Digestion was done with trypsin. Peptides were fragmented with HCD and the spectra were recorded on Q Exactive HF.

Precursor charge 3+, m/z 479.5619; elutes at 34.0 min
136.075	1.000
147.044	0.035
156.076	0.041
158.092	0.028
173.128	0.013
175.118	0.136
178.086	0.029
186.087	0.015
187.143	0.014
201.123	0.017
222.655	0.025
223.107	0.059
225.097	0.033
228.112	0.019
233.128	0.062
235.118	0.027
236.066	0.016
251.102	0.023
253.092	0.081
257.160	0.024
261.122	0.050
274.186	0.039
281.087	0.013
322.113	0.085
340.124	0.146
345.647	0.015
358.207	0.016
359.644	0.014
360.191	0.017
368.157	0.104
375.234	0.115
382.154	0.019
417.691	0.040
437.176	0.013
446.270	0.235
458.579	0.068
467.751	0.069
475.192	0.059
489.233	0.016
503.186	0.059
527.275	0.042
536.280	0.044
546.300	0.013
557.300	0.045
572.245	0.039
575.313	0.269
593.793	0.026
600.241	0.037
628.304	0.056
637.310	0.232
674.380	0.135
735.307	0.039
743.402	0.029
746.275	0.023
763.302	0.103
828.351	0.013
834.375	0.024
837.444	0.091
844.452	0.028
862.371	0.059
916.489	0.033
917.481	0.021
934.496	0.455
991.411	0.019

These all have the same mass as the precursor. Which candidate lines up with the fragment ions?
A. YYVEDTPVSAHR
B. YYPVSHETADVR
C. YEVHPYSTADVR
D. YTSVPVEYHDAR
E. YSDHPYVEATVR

Pick E, YSDHPYVEATVR. The counts of b and y ions that match are 2 for A, 3 for B, 3 for C, 2 for D and 19 for E.

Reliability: 0.99
Fragment annotation: 136.08 imm Y, 934.50 y8, 575.31 y5, 446.27 y4, 637.31 y11^2, 340.12 int(SDH), 175.12 y1, 674.38 y6, 375.23 y3, 763.30 b6, 837.44 y7, 322.11 int(SDH-18), 253.09 int(DH), 467.75 y8^2, 233.13 int(PY-28), 503.19 b4, 223.11 a2, 862.37 b7, 475.19 a4, 628.30 y11-18^2, 261.12 int(PY), 557.30 y5-18, 536.28 y9^2, 527.28 y9-18^2, 572.25 a5, 274.19 y2, 735.31 a6, 600.24 b5, 225.10 int(DH-28), 916.49 y8-18, 158.09 y1-17, 235.12 int(HP), 593.79 y10^2, 257.16 y2-17, 834.38 a7, 251.10 b2, 991.41 b8, 382.15 b6^2, 360.19 int(PYV), 201.12 int(TV), 489.23 int(PYVE), 358.21 y3-17, 173.13 int(TV-28), 437.18 int(SDHP)